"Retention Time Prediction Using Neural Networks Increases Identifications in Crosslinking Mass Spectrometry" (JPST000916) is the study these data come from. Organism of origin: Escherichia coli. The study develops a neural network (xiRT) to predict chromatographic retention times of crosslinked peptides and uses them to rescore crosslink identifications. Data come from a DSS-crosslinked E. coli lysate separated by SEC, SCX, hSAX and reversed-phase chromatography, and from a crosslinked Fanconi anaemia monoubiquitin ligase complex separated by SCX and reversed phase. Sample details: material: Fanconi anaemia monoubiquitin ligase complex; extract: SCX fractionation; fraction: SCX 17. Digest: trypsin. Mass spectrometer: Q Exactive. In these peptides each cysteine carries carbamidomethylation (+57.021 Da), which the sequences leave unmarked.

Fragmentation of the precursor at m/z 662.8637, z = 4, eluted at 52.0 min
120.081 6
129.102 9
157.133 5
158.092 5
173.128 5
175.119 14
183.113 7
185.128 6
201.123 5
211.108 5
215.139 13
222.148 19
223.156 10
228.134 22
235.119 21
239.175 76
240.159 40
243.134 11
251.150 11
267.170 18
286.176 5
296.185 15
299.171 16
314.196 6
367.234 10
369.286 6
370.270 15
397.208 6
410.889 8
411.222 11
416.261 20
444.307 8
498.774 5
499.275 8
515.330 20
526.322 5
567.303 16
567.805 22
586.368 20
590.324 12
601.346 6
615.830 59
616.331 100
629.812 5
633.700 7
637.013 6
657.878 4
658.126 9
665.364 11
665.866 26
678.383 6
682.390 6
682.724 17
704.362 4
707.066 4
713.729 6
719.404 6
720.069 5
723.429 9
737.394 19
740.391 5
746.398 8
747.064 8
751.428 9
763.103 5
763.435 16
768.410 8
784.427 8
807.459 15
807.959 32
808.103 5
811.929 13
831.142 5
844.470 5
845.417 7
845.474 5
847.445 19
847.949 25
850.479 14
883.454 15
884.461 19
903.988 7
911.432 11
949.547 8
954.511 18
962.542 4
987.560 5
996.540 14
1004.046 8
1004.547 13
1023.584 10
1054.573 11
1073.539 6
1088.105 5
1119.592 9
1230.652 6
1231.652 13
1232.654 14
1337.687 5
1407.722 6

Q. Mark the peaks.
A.
120.081 → immonium F
158.092 → y1-17
175.119 → y1
211.108 → b2-17
228.134 → b2
299.171 → b3
590.324 → y6
704.362 → y14^2
737.394 → y7
746.398 → y22^3
768.410 → y15^2
811.929 → y16^2
847.445 → y17^2
847.949 → y17^2 13C
850.479 → y8
903.988 → y18^2
954.511 → y19^2
1004.046 → y20^2
1004.547 → y20^2 13C
1054.573 → y21^2
1407.722 → y14

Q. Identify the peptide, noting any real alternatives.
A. INALETVTIASKAGDEGKLFGSIGTR
Estimated confidence: 99%

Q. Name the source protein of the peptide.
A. Large ribosomal subunit protein bL9 (rplI, P0A7R3), residues 72 to 97.